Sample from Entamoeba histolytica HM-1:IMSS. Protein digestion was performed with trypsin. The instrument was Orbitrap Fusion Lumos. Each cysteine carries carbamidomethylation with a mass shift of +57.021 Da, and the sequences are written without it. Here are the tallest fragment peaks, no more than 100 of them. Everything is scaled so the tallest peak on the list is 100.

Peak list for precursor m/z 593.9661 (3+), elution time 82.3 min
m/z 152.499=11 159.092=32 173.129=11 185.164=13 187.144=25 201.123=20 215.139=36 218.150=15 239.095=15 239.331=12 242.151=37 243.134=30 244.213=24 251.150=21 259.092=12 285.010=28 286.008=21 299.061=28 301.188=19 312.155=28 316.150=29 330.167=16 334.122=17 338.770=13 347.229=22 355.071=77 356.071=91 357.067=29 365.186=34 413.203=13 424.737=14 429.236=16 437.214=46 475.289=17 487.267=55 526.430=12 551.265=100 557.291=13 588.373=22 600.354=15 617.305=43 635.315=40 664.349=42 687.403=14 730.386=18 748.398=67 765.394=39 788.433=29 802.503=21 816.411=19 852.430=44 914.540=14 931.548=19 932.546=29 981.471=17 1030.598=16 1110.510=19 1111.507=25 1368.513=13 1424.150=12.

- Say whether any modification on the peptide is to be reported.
  Modified: yes (oxidation on M14).

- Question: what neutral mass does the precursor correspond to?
  Neutral mass = 3 × (m/z − 1.00728) = 1778.876 Da.

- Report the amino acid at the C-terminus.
  Lysine (K).

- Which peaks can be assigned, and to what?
  159.092 W immonium, 201.123 y2-NH3, 218.150 y2, 242.151 b3, 301.188 y3-CH4SO, 312.155 int. LTD-H2O, 316.150 int. TDV, 330.167 int. LTD, 365.186 y3, 429.236 int. LTDV, 487.267 y4-CH4SO, 551.265 y4, 557.291 b6, 600.354 y5-CH4SO, 664.349 y5, 765.394 y6, 788.433 y7-CH4SO, 852.430 y7, 981.471 y8, 1110.510 y9, 1111.507 y9 iso1

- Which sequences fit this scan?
  GALTDVLEESTLWM(ox)AK (prob. 99%)
Likely also present: HLADPTIVETLIQTVK [z=3] - 251.150 b2, 347.229 y3, 437.214 b4, 475.289 y4, 588.373 y5, 635.315 b6, 748.398 b7, 802.503 y7, 931.548 y8